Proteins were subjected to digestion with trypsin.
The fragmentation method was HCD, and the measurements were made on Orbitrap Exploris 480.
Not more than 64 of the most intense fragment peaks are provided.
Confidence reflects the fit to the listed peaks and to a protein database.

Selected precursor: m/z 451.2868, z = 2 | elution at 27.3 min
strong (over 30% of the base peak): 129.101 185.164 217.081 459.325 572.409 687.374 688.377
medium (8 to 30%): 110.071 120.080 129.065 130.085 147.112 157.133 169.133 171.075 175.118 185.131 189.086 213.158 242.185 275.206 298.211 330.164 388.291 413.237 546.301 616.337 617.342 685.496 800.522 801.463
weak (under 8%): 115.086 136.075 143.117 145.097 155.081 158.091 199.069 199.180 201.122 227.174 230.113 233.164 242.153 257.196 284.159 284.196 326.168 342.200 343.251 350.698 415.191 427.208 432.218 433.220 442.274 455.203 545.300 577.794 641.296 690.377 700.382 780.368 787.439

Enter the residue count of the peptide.
Residues: 8.

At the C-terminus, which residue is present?
K, that is, lysine.

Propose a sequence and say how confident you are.
#1 TDLLAIKK - 99%

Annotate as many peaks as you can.
- 147.112: y1
- 275.206: y2
- 388.291: y3
- 459.325: y4
- 572.409: y5
- 685.496: y6
- 343.251: y6^2
- 800.522: y7
- 217.081: b2
- 330.164: b3
- 129.101: y1-H2O
- 130.085: y1-NH3
- 257.196: y2-H2O
- 199.069: b2-H2O
- 189.086: a2
- 298.211: int(LLA)
- 342.200: int(DLL)
- 413.237: int(DLLA)

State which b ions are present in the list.
b2 and b3.

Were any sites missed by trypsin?
1, located after K7.

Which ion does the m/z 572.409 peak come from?
The ion at m/z 572.409 is y5, corresponding to the last 5 residues (LAIKK), charge 1+.